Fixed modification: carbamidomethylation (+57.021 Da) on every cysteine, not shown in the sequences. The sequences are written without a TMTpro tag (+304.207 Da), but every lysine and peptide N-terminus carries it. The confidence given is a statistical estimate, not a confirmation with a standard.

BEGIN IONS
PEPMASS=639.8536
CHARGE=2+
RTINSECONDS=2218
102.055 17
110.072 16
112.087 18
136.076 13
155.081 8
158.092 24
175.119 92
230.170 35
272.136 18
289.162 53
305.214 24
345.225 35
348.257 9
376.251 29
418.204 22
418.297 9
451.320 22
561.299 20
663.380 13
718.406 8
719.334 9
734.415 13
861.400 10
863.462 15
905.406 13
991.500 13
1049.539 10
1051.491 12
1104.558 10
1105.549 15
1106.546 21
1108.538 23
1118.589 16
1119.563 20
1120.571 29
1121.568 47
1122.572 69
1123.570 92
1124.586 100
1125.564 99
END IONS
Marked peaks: 175.119 -> y(1); 345.225 -> y(3); 158.092 -> y(1)-NH3; 305.214 -> intact tag; 561.299 -> y(5); 112.087 -> imm(R-NH3); 102.055 -> imm(E); 991.500 -> b(7); 861.400 -> y(8); 418.297 -> b(1); 718.406 -> b(4)
Call: LGNESEGIR - very strong, 99%
Modifications: only the fixed ones | Elemental formula: C47[13C]7H92N14[15N]2O19 | Explained intensity: 24% | Bonds covered: 5 of 8 | Measured neutral mass: 1277.693 Da | Order not fixed by the main ion series: G2-E4, S5-E6
Further peaks fit a co-eluting peptide: AWTAEENR, 2+, precursor 640.83. Ions: 289.162 -> y(2); 418.204 -> y(3); 663.380 -> b(3); 719.334 -> y(6); 734.415 -> b(4); 863.462 -> b(5); 905.406 -> y(7); 1106.546 -> b(7)

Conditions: Organism: Arabidopsis thaliana. Experimental condition: material: seedlings; medium: MS solid medium. Peptides were generated by digestion with trypsin. Fragmentation: HCD; instrument: Q Exactive HF.